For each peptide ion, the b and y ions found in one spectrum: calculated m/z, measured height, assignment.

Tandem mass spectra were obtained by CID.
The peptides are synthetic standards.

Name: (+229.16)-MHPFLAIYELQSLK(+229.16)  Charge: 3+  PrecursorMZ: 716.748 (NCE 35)
[376.276, 100] [y1]; [786.926, 83] [b11++]; [666.355, 78] [b9++]; [489.360, 66] [y2]; [576.392, 62] [y3]; [830.442, 62] [b12++]
[704.450, 44] [y4]; [886.984, 37] [b13++]; [463.760, 20] [b6++]; [520.302, 20] [b7++]; [601.833, 15] [b8++]; [817.534, 15] [y5]
[722.897, 14] [b10++]; [1039.596, 9] [b7]; [428.241, 7] [b5++]; [1109.640, 7] [y7]; [946.577, 6] [y6]; [498.270, 5] [b2]
[926.512, 4] [b6]; [473.792, 3] [y6++]; [555.324, 3] [y7++]; [703.926, 3] [y10++]; [1331.702, 3] [b9]; [352.729, 2] [y4++]
[371.699, 2] [b4++]; [409.271, 2] [y5++]; [742.391, 2] [b4]; [855.475, 2] [b5]; [1202.659, 2] [b8]; [1444.786, 2] [b10]
[611.866, 1] [y8++]; [1222.724, 1] [y8]

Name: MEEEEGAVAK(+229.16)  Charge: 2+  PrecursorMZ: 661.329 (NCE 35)
[447.313, 100] [y2]; [546.381, 43] [y3]; [875.345, 43] [b8]; [376.276, 29] [y1]; [674.440, 29] [y5]; [617.418, 14] [y4]
[776.277, 14] [b7]; [946.382, 14] [b9]

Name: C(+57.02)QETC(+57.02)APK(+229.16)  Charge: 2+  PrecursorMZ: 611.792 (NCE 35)
[473.328, 100] [y2]; [544.366, 31] [y3]; [750.255, 29] [b6]; [704.396, 24] [y4]; [805.444, 23] [y5]; [934.487, 16] [y6]
[418.139, 14] [b3]; [519.187, 11] [b4]; [289.096, 9] [b2]; [679.217, 9] [b5]; [376.276, 5] [y1]; [847.307, 2] [b7]
[531.776, 1] [y7++]

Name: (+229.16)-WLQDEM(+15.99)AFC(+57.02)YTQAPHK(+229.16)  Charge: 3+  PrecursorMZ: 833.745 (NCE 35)
[610.387, 100] [y3]; [376.276, 25] [y1]; [681.424, 23] [y4]; [1119.534, 19] [b7]; [1266.603, 19] [b8]; [513.335, 15] [y2]
[772.419, 15] [b4]; [910.531, 15] [y6]; [901.462, 13] [b5]; [305.697, 11] [y3++]; [657.392, 11] [b3]; [1048.497, 9] [b6]
[1073.594, 8] [y7]; [1426.633, 8] [b9]; [529.334, 6] [b2]; [809.483, 6] [y5]; [1062.479, 6] [b15++]; [1233.625, 6] [y8]
[257.171, 4] [y2++]; [341.216, 4] [y4++]; [416.250, 4] [b1]; [455.769, 4] [y6++]; [537.301, 4] [y7++]; [617.316, 4] [y8++]
[690.850, 4] [y9++]; [726.369, 4] [y10++]; [864.408, 4] [y12++]; [1042.493, 4] [y15++]; [1889.840, 4] [b13]; [985.951, 2] [y14++]
[1589.697, 2] [b10]

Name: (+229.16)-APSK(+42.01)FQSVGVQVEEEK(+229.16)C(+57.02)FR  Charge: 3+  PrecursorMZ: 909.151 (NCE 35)
[1213.123, 100] [y18++]; [805.414, 23] [y11++]; [879.467, 22] [b14++]; [655.398, 20] [b4]; [802.466, 16] [b5]; [854.948, 16] [y12++]
[1276.167, 16] [b18++]; [301.207, 13] [b1]; [814.946, 13] [b13++]; [930.525, 12] [b6]; [962.493, 11] [y14++]; [1036.028, 11] [y15++]
[1226.604, 11] [y7]; [420.242, 10] [y4++]; [549.284, 10] [y6++]; [727.369, 10] [y9++]; [839.476, 9] [y4]; [1097.561, 9] [y6]
[1453.731, 9] [y9]; [968.518, 8] [y5]; [1017.557, 8] [b7]; [1116.625, 8] [b8]; [1121.080, 8] [y16++]; [1325.672, 8] [y8]
[1609.821, 8] [y11]; [485.292, 7] [b3]; [587.327, 7] [b9++]; [750.425, 7] [b12++]; [1173.646, 7] [b9]; [484.763, 6] [y5++]
[776.903, 6] [y10++]; [1164.596, 6] [y17++]; [1202.633, 6] [b17++]; [663.340, 5] [y8++]; [700.890, 5] [b11++]; [898.464, 5] [y13++]
[1122.617, 5] [b16++]; [1272.715, 5] [b10]; [482.218, 4] [y3]; [509.282, 4] [b7++]; [613.805, 4] [y7++]; [636.861, 4] [b10++]
[943.989, 4] [b15++]; [1552.799, 4] [y10]; [558.816, 3] [b8++]; [401.737, 2] [b5++]; [465.766, 2] [b6++]; [1400.774, 2] [b11]
[1628.885, 2] [b13]; [1757.927, 2] [b14]; [1795.921, 2] [y13]; [1886.970, 2] [b15]; [322.187, 1] [y2]; [328.202, 1] [b4++]
[398.260, 1] [b2]; [1708.889, 1] [y12]

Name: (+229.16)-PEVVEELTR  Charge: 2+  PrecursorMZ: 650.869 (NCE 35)
[912.488, 100] [b6]; [783.445, 79] [b5]; [518.293, 62] [y4]; [456.266, 61] [b2]; [555.334, 47] [b3]; [389.251, 46] [y3]
[845.473, 46] [y7]; [1025.572, 37] [b7]; [1126.619, 30] [b8]; [746.404, 23] [y6]; [654.402, 20] [b4]; [974.515, 11] [y8]
[276.167, 3] [y2]; [327.223, 2] [b1]; [423.240, 2] [y7++]; [487.761, 2] [y8++]; [259.650, 1] [y4++]

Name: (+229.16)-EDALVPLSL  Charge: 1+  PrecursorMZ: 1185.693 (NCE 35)
[757.429, 100] [b5]; [658.361, 60] [b4]; [474.240, 25] [b2]; [545.277, 24] [b3]; [967.566, 11] [b7]; [1054.598, 8] [b8]
[854.482, 2] [b6]; [359.213, 1] [b1]